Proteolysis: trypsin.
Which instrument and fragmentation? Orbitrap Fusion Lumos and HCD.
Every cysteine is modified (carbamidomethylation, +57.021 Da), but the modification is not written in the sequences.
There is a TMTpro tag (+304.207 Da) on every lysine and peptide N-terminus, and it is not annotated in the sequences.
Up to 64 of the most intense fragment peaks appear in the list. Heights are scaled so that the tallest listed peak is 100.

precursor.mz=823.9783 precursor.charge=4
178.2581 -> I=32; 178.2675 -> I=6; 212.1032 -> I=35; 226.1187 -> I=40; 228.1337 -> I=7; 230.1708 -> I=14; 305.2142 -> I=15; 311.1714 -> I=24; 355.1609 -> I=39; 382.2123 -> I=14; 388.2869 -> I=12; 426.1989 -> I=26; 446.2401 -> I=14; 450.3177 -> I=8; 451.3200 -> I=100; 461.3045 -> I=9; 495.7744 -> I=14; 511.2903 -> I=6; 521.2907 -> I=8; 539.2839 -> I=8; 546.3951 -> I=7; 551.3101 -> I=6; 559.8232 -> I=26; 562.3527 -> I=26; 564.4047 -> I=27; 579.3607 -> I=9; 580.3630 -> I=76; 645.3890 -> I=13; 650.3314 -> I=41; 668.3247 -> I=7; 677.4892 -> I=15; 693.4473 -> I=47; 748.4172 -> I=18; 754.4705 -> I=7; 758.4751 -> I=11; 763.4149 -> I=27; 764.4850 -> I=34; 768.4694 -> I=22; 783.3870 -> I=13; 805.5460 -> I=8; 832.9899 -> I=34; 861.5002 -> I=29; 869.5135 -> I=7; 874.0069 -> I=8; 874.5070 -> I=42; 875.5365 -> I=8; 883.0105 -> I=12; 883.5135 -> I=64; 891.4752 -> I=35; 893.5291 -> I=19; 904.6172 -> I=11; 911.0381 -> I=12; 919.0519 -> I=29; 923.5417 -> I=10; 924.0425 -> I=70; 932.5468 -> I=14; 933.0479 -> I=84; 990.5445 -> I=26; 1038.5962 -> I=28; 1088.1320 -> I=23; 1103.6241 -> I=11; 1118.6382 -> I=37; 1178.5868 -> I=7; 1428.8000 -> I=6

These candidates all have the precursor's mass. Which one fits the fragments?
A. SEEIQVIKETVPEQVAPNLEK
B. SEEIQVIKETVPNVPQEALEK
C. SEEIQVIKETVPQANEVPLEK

Answer: B

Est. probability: 0.99
Peaks accounted for: 451.3200 y1, 933.0479 b11²⁺, 580.3630 y2, 924.0425 b11-H2O²⁺, 883.5135 b10²⁺, 693.4473 y3, 874.5070 b10-H2O²⁺, 650.3314 b3, 226.1187 internal PQ, 355.1609 internal PQE, 1118.6382 y7, 891.4752 b5, 212.1032 internal PN, 764.4850 y4, 832.9899 b9²⁺, 1038.5962 b13²⁺, 763.4149 b4, 559.8232 y7²⁺, 426.1989 internal PQEA, 562.3527 y2-H2O, 990.5445 b6, 311.1714 internal VPN, 1088.1320 b14²⁺, 768.4694 b8²⁺, 893.5291 y5, 305.2142 cleaved tag, 1103.6241 b7, 539.2839 internal PQEAL, 521.2907 b2, 668.3247 internal PQEALE, 228.1337 internal QV, 546.3951 internal IK, 551.3101 y7-NH3²⁺, 1428.8000 y10